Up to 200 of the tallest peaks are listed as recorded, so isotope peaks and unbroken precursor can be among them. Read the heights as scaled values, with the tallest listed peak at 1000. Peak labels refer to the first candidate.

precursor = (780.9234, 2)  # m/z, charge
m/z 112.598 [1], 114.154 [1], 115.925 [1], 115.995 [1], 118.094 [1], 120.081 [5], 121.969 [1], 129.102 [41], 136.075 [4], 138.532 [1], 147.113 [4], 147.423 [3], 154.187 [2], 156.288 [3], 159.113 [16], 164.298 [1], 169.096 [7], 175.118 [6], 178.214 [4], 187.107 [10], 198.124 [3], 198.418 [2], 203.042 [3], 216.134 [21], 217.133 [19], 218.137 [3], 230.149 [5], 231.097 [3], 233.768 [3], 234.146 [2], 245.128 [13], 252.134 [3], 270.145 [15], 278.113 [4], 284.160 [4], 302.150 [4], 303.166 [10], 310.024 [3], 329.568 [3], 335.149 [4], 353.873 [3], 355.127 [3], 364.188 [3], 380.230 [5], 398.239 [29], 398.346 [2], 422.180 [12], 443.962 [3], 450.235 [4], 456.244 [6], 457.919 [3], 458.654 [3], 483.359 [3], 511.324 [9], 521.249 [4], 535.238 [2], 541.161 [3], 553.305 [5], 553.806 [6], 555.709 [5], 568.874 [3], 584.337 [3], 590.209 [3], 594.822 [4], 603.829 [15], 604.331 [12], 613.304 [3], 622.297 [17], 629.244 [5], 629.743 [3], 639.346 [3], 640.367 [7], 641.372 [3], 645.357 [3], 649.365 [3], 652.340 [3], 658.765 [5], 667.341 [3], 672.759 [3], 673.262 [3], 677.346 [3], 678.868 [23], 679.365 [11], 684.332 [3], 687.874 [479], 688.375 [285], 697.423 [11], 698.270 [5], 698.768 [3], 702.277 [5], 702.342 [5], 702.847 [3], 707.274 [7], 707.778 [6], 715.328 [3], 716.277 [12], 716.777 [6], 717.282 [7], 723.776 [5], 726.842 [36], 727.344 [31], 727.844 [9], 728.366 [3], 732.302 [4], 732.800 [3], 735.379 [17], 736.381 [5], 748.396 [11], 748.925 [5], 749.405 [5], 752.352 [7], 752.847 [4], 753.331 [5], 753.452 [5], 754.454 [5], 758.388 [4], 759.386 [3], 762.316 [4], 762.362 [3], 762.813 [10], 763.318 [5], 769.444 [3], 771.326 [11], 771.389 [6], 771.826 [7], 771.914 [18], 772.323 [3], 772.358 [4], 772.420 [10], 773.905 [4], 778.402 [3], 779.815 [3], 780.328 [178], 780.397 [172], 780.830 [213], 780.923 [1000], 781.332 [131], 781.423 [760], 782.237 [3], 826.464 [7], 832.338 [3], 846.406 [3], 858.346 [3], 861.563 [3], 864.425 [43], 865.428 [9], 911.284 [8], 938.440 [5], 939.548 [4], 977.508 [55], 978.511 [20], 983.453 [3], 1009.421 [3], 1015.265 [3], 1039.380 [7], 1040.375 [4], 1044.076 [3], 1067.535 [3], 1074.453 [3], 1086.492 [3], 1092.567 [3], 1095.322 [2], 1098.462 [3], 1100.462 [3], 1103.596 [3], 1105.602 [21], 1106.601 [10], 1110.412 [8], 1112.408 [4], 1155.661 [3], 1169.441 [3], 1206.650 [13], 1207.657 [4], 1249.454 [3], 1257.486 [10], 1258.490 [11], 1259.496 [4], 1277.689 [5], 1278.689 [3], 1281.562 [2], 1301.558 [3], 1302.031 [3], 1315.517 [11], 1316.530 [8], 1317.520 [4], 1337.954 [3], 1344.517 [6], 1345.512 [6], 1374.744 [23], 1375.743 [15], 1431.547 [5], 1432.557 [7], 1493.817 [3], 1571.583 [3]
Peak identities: 175.118 is y1 +R | 335.149 is y2 +C(cam) | 422.180 is y3 +S | 521.249 is y4 +V | 622.297 is y5 +T | 735.379 is y6 +I | 864.425 is y7 +E | 977.508 is y8 +I | 1105.602 is y9 +K | 553.305 is y9^2 | 1206.650 is y10 +T | 603.829 is y10^2 | 1277.689 is y11 +A | 639.346 is y11^2 | 1374.744 is y12 +P | 687.874 is y12^2 | 187.107 is b2 +SV | 284.160 is b3 +P | 456.244 is b5 +AT | 584.337 is b6 +K | 697.423 is b7 +I | 826.464 is b8 +E | 939.548 is b9 +I | 846.406 is y7-H2O | 594.822 is y10-H2O^2 | 678.868 is y12-H2O^2 | 169.096 is b2-H2O | 159.113 is a2 | 771.914 is precursor-H2O^2 | 780.923 is precursor^2 | 230.149 is internal-TK | 252.134 is internal-PAT-H2O | 270.145 is internal-PAT | 398.239 is internal-PATK | 511.324 is internal-PATKI | 640.367 is internal-PATKIE | 553.806 is y9^2 M+1 | 604.331 is y10^2 M+1 | 641.372 is internal-PATKIE M+1 | 679.365 is y12-H2O^2 M+1 | 688.375 is y12^2 M+1 | 736.381 is y6 M+1 | 772.420 is precursor-H2O^2 M+1 | 781.423 is precursor^2 M+1 | 865.428 is y7 M+1 | 978.511 is y8 M+1 | 1106.601 is y9 M+1 | 1207.657 is y10 M+1 | 1278.689 is y11 M+1 | 1375.743 is y12 M+1
Suggested sequence: SVPATKIEITVSC(cam)R
Estimated probability: 0.99
Formula: C66H117N19O22S
Theoretical neutral mass: 1559.8341 Da
Share of listed intensity explained: 69%
Bonds covered: 12 of 13
Residues whose order the peaks leave open: S1-V2

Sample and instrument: Recorded for this sample: run type: standard. Fragmentation type: HCD. These are synthetic peptides, not a digest.